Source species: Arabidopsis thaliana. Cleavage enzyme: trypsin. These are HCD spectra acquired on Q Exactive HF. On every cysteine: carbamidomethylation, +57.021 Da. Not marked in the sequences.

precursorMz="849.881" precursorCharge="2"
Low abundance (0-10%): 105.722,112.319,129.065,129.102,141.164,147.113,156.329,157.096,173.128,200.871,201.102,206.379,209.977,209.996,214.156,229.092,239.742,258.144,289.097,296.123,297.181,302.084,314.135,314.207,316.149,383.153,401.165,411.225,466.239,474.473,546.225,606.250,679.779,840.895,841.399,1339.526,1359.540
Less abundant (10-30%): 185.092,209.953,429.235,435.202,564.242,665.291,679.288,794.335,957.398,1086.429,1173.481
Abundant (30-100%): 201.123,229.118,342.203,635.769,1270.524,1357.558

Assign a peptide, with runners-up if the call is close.
DLISPSEYETECQK
Probability: 99%

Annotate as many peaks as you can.
mz,ion
229.118,b(2)
201.123,a(2)
1270.524,y(10)
1357.558,y(11)
342.203,b(3)
635.769,y(10)²⁺
429.235,b(4)
957.398,y(7)
665.291,y(5)
679.288,y(11)²⁺
435.202,y(3)
794.335,y(6)
1173.481,y(9)
564.242,y(4)
185.092,SP internal
1086.429,y(8)
157.096,SP-CO internal
314.207,a(3)
401.165,SPSE internal
411.225,b(4)-H2O
129.102,y(1)-H2O
147.113,y(1)
314.135,PSE internal
296.123,PSE-H2O internal
258.144,y(2)-NH3
289.097,CQ internal

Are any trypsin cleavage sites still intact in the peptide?
Missed sites: 0.

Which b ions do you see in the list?
b2, b3 and b4.

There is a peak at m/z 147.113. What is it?
m/z 147.113 represents y(1), namely the last residue (K), charge 1+.

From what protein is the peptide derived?
Vacuolar protein sorting-associated protein 28 homolog 1 (VPS28-1, O65421), residues 38 to 51 (not unique: other genes encoding it, 1).